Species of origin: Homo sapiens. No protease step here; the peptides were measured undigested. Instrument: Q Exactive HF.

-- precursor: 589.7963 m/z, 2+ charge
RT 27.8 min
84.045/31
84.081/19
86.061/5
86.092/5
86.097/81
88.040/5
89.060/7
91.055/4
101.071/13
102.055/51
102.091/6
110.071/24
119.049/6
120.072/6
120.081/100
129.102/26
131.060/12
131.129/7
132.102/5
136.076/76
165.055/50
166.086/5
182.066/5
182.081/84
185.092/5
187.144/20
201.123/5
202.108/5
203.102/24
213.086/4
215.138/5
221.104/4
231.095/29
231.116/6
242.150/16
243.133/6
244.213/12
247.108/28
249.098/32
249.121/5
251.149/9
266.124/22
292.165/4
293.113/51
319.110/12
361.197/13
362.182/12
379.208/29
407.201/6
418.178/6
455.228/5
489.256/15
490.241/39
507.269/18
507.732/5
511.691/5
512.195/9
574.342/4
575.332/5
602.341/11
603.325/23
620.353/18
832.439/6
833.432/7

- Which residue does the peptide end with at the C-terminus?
  The residue is tyrosine (Y).

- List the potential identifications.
  QHLQLFTEY, 99%

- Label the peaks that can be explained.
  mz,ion
182.081,y1
266.124,b2
379.208,b3
507.269,b4
620.353,b5
293.113,y2-H2O
249.098,b2-NH3
361.197,b3-H2O
362.182,b3-NH3
489.256,b4-H2O
490.241,b4-NH3
602.341,b5-H2O
603.325,b5-NH3
101.071,a1
203.102,internal TE-CO
213.086,internal TE-H2O
231.095,internal TE
242.150,internal LQ
249.121,internal FT
251.149,internal HL
84.045,immonium E-H2O
86.097,immonium L/I
102.055,immonium E
110.071,immonium H
120.081,immonium F
136.076,immonium Y

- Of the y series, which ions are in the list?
  y1.

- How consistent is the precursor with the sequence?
  Using the theoretical m/z of 589.7957, one obtains an error of +1.1 ppm.